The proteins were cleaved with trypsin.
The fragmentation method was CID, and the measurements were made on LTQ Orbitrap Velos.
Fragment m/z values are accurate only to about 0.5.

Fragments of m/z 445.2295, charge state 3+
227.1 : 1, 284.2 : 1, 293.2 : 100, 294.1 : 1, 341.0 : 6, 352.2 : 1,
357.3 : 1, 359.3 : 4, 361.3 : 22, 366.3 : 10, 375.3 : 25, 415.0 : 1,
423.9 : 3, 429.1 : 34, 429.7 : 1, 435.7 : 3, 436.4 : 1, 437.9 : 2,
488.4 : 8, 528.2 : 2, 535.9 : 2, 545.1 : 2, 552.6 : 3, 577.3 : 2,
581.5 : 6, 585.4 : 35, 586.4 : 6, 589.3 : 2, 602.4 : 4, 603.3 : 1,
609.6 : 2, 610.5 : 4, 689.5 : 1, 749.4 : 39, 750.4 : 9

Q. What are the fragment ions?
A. y3 at 359.3 | y4 at 488.4 | y5 at 585.4 | y10(2+) at 581.5 | b6 at 602.4 | b7 at 749.4 | b7(2+) at 375.3 | b8(2+) at 423.9 | b7-H2O(2+) at 366.3 | b10-H2O(2+) at 535.9 | y5 isotope at 586.4 | b6 isotope at 603.3 | b7 isotope at 750.4

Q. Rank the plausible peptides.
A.
1. TAKDEGFPEIAR: 99%

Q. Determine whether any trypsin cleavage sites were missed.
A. After K3; 1 in total.